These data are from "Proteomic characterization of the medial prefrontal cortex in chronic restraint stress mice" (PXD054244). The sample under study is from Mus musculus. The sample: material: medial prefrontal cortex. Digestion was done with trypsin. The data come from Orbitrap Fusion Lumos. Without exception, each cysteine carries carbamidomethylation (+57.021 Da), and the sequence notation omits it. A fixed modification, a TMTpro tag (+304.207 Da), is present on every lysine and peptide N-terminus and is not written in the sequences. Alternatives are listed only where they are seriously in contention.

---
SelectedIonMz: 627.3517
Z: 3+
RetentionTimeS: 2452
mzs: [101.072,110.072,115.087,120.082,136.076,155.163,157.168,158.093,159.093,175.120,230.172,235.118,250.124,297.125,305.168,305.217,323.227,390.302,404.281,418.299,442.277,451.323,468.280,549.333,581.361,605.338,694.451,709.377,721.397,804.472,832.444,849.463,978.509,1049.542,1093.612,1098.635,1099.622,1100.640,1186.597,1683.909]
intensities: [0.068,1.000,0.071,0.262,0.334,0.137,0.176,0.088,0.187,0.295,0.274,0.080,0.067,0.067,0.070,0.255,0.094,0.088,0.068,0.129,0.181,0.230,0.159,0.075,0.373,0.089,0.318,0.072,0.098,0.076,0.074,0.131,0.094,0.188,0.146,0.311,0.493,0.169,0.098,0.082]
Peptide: YIIHAEQNALTFR
Confidence: high, 99%
PTMs: only the fixed ones
Formula: C80[13C]7H135N21[15N]2O23
Error: +3.0 ppm
Intensity explained: 53%
Protein match: Cytidine and dCMP deaminase domain-containing protein 1 (Cdadc1, Q8BMD5)
Organism: Mus musculus
Fragment ions:
110.072	imm H
581.361	b2
136.076	imm Y
694.451	b3
175.120	y1
120.082	imm F
305.217	cleaved tag
1049.542	y9
468.280	b1
849.463	y7
721.397	y6
1186.597	y10
978.509	y8
158.093	y1-NH3
832.444	y7-NH3
101.072	imm Q